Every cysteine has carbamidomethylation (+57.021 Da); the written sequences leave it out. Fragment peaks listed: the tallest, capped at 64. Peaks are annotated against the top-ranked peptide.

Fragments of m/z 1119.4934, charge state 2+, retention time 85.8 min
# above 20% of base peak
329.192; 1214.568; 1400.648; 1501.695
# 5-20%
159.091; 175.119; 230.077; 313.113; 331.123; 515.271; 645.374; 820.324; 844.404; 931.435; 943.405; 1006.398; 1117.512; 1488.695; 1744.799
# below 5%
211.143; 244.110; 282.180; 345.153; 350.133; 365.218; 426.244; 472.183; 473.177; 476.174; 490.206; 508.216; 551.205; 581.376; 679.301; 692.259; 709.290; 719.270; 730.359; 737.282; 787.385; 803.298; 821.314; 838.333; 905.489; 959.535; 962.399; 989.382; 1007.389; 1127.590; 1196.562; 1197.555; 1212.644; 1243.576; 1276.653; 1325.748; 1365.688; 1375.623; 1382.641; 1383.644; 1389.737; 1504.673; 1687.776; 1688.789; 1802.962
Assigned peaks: y12 = 1214.568, y13 = 1400.648, y14 = 1501.695, y3 = 329.192, y9 = 844.404, b3-H2O = 313.113, y10 = 931.435, y16 = 1744.799, b2 = 230.077, b7-H2O = 820.324, y1 = 175.119, y11 = 1117.512, b3 = 331.123, y4 = 515.271, b8-H2O = 1006.398, immonium W = 159.091, b7 = 838.333, y15 M+1 = 1688.789, y15 = 1687.776, b7-NH3 = 821.314, b6 = 737.282, y7 = 730.359, y8 = 787.385, b4-H2O = 476.174, b5 = 551.205, b8-NH3 = 1007.389, y12-H2O = 1196.562, y13-H2O M+1 = 1383.644, b6-H2O = 719.270, a6 = 709.290, y13-H2O = 1382.641, int TYGW = 508.216, int GWT = 345.153
Top hit: NDTYGWTWPWSGGGGTWPGR
P(correct): 99%
Formula: C104H132N28O29; Monoisotopic mass: 2236.9715 Da; Mass error: +0.3 ppm; Bond coverage: 15 of 19; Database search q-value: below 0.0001; Neutral mass: 2236.972 Da

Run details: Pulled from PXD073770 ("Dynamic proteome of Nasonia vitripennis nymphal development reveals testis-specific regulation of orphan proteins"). The specimen is from Nasonia vitripennis. Digestion: trypsin. Which instrument? Q Exactive HF.